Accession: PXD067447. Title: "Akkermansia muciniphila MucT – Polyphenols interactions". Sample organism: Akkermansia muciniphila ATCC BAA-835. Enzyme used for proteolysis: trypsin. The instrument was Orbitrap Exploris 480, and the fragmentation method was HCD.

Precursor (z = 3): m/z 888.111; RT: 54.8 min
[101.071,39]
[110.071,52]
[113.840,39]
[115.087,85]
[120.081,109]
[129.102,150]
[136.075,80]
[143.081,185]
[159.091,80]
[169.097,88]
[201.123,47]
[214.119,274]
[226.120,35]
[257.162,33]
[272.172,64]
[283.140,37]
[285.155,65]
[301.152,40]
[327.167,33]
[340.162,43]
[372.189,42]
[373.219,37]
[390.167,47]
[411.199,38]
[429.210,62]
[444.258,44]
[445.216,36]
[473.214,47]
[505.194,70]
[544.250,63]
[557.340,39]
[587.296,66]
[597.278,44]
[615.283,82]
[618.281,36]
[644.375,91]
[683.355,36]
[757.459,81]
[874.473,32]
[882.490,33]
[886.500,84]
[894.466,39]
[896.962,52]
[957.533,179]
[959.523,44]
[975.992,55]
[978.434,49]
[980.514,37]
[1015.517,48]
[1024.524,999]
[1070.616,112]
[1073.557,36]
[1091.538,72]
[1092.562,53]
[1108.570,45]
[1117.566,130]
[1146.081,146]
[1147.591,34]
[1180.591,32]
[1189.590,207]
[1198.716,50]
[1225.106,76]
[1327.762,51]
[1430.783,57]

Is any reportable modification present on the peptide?
None to report.

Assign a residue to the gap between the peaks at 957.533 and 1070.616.
gap=113.083; residue=leucine or isoleucine (L/I); residue mass=113.084

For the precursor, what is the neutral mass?
2661.311 Da = 3 × (m/z − 1.00728).

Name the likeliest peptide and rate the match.
AAAASGWPYEDLCEKIAELSLATPR
Probability correct: 99%

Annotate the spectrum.
  272.172 y2 +PR
  373.219 y3 +T
  444.258 y4 +A
  557.340 y5 +L
  644.375 y6 +S
  757.459 y7 +L
  886.500 y8 +E
  957.533 y9 +A
  1070.616 y10 +I
  1198.716 y11 +K
  1327.762 y12 +E
  1430.783 y13 +C
  894.466 y16 2+ +EDL
  975.992 y17 2+ +Y
  1024.524 y18 2+ +P
  1117.566 y19 2+ +W
  1146.081 y20 2+ +G
  1189.590 y21 2+ +S
  1225.106 y22 2+ +A
  143.081 b2 +AA
  214.119 b3 +A
  285.155 b4 +A
  372.189 b5 +S
  429.210 b6 +G
  615.283 b7 +W
  1015.517 y18-H2O 2+
  1108.570 y19-H2O 2+
  1180.591 y21-H2O 2+
  411.199 b6-H2O
  597.278 b7-H2O
  115.087 a2
  257.162 a4
  587.296 a7
  201.123 int LS
  301.152 int AAAS
  390.167 int PYE
  505.194 int PYED
  618.281 int PYEDL
  136.075 Imm-Y
  159.091 Imm-W

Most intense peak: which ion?
Assignment for m/z 1024.524: y18 2+, i.e. the last 18 residues (PYEDLCEKIAELSLATPR), charge 2+.

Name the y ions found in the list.
y2, y3, y4, y5, y6, y7, y8, y9, y10, y11, y12, y13, y16, y17, y18, y19, y20, y21 and y22.

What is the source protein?
D-alanine--D-alanine ligase (ddl, B2UPW3), residues 286 to 310.

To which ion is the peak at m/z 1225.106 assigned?
The signal at m/z 1225.106 is annotated y22 2+: the last 22 residues (ASGWPYEDLCEKIAELSLATPR), charge 2+.